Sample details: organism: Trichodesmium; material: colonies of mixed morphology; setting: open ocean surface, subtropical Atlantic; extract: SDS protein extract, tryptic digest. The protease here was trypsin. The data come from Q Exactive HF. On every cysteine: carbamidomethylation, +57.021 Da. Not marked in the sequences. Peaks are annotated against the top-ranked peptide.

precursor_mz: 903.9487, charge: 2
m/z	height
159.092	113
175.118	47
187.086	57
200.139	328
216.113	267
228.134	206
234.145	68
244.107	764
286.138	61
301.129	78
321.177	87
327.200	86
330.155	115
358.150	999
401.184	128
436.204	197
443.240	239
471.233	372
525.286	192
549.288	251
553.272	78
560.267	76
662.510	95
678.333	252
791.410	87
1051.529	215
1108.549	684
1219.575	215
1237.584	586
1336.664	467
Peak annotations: 159.092 -> Imm-W, 200.139 -> internal NL-CO, 216.113 -> a2, 228.134 -> internal NL, 234.145 -> y2, 244.107 -> b2, 286.138 -> internal VEG, 301.129 -> internal WN, 321.177 -> y3, 327.200 -> internal NLV, 330.155 -> a3, 358.150 -> b3, 436.204 -> y4, 443.240 -> a4, 471.233 -> b4, 549.288 -> y5, 553.272 -> b5-NH3, 678.333 -> y6, 791.410 -> y7, 1051.529 -> y9, 1108.549 -> y10, 1219.575 -> y11-H2O, 1237.584 -> y11, 1336.664 -> y12
Peptide: GWNLVEGPYIELDSSK, confident
Modified residues: none | Monoisotopic mass: 1805.8836 Da | Cleavages seen: 12 of 15 | Observed mass: 1805.883 Da